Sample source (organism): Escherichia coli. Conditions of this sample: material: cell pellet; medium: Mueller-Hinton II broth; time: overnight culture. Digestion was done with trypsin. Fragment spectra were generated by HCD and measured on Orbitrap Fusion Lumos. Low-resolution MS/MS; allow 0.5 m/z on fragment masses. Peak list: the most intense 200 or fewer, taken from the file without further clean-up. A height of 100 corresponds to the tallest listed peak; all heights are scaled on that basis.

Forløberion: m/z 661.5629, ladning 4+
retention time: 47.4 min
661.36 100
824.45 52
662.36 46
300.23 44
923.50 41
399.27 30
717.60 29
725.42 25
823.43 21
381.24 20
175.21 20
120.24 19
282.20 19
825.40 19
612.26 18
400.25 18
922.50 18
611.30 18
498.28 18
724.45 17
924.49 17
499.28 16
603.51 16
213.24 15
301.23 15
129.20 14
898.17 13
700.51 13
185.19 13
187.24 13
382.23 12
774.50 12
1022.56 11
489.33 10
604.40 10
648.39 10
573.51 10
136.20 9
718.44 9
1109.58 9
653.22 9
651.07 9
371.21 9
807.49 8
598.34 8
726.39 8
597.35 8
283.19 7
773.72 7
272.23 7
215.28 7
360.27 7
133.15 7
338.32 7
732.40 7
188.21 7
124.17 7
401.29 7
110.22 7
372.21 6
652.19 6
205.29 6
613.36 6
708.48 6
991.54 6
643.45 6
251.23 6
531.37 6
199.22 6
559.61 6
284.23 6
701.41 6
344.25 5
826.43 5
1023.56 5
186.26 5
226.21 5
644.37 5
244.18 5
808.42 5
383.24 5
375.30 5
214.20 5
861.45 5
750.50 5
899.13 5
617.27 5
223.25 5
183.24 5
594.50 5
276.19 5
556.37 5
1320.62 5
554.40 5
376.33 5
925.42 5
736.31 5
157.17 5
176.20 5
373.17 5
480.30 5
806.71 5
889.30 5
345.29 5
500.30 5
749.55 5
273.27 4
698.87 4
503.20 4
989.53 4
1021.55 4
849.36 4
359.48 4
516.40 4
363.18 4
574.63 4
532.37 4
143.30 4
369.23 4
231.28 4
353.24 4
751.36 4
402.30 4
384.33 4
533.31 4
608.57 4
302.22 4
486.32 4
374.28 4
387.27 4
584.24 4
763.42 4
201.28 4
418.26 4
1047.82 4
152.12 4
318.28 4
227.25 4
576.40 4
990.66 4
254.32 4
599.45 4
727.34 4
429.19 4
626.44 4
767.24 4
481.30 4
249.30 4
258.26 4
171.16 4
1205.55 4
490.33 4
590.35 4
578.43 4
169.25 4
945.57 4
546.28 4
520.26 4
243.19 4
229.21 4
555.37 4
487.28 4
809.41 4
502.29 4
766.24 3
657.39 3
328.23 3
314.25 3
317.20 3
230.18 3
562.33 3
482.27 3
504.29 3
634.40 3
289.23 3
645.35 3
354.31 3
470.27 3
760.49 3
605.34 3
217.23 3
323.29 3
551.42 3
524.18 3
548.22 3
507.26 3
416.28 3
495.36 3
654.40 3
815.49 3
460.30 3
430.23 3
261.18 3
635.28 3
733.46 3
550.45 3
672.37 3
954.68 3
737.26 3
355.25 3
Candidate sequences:
* GM(ox)AAC(cam)QTLFTILDSEQEKDEGKR - 99%
Chemical formula: C109H179N31O41S2
Theoretical neutral mass: 2642.2316 Da
Error: -3.4 ppm
Protein match: ATP-dependent lipid A-core flippase (msbA, P60753)
Residues: 311-333
Protein's organism: Escherichia coli
Order not fixed by the main ion series: G1-A3, A4-C5, Q6-T7, T10-I11, S14-E15, K18-D19, G21-K22
Fragment assignments:
m/z 824.45: y14^2
m/z 717.60: y12^2
m/z 175.21: y1
m/z 120.24: imm(F)
m/z 898.17: y15^2
m/z 489.33: y4
m/z 360.27: y3
m/z 732.40: y6
m/z 861.45: y7
m/z 276.19: b3
m/z 1320.62: y11
m/z 736.31: b7
m/z 989.53: y8
m/z 849.36: b8
m/z 1205.55: y10
m/z 490.33: y4 iso1
m/z 507.26: b5
m/z 733.46: y6 iso1
m/z 954.68: y16^2